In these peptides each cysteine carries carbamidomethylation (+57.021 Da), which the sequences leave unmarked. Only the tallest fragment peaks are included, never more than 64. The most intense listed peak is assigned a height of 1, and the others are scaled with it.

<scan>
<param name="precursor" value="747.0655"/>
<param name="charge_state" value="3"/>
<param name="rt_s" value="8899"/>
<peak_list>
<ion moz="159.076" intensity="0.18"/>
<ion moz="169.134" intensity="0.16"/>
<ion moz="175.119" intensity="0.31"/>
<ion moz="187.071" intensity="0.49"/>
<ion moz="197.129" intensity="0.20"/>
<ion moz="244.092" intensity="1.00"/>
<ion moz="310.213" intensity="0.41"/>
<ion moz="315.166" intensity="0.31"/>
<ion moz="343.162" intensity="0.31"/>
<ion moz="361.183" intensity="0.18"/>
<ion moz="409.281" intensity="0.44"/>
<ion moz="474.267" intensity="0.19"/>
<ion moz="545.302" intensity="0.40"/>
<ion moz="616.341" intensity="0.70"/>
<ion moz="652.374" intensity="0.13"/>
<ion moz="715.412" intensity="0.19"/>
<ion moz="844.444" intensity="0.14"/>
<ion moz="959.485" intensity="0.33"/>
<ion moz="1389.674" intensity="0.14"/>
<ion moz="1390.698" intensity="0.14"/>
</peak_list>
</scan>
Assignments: 175.119 (y1 +R), 361.183 (y3 +AD), 474.267 (y4 +L), 545.302 (y5 +A), 616.341 (y6 +A), 715.412 (y7 +V), 844.444 (y8 +E), 959.485 (y9 +D), 1389.674 (y13), 187.071 (b2 +DA), 244.092 (b3 +G), 343.162 (b4 +V), 652.374 (b7 +PVI), 159.076 (a2), 315.166 (a4), 169.134 (internal VP-CO), 197.129 (internal VP), 310.213 (internal PVI), 409.281 (internal VPVI)
Shortlist:
1. DAGVPVIVVSTELDEVAALADR	confident, 99%
Calculated mass: 2238.1743 Da
Mass error: +0.1 ppm
Explained intensity: 98%
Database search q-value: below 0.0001
From protein: ABC transporter ATP-binding protein (NMQ05_06235, A0ACD4B9D9)
Neutral mass: 2238.175 Da
Residues the ladder does not order: D1-A2, P5-I7, S10-L13, A20-D21

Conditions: The sample material stems from Microbacterium sp. Sample details: strain: Viu2A. The enzyme used for digestion was trypsin. The mass spectrometer used for acquisition was Q Exactive HF.